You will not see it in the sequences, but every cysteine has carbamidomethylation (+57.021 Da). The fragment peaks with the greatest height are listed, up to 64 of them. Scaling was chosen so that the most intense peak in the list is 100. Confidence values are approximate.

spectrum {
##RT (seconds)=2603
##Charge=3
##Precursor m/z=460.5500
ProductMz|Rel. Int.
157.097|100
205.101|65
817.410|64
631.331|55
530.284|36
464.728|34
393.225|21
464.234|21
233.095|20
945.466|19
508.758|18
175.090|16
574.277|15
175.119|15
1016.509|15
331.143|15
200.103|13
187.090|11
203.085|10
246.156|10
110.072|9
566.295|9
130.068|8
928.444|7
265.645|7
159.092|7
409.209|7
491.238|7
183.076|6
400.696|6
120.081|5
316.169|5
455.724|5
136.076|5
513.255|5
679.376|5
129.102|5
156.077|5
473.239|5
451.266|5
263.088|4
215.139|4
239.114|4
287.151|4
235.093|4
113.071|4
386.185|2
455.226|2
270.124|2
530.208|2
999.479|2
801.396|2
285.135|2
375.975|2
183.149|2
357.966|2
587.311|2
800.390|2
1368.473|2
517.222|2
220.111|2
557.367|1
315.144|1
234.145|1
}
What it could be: {"TMMAQWTHFAR": "very strong"}
Elemental formula: C61H90N18O15S2 | Theoretical neutral mass: 1378.6274 Da | Precursor mass error: +0.5 ppm | Share of listed intensity explained: 74% | From protein: Carboxylesterase 3 (CES3, Q6UWW8) | Location: 495-505 | Organism: Homo sapiens | Observed mass: 1378.628 Da
Matched peaks: 110.072 imm H | 120.081 imm F | 159.092 imm W | 175.090 internal MA-CO | 175.119 y1 | 200.103 internal AQ | 203.085 internal MA | 205.101 a2 | 233.095 b2 | 235.093 internal MM-CO | 239.114 internal TH | 246.156 y2 | 263.088 internal MM | 265.645 y4(2+) | 285.135 internal HF | 287.151 internal QW-CO | 315.144 internal QW | 316.169 y5(2+) | 331.143 internal MAQ | 386.185 internal AQW | 393.225 y3 | 400.696 y6-NH3(2+) | 409.209 y6(2+) | 464.234 y7-H2O(2+) | 464.728 y7-NH3(2+) | 473.239 y7(2+) | 508.758 y8(2+) | 513.255 y4-NH3 | 517.222 internal MAQW | 530.284 y4 | 574.277 y9(2+) | 631.331 y5 | 800.390 y6-NH3 | 817.410 y6 | 928.444 y7-NH3 | 945.466 y7 | 999.479 y8-NH3 | 1016.509 y8

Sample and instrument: organism=Homo sapiens. Precursor fragmentation: HCD.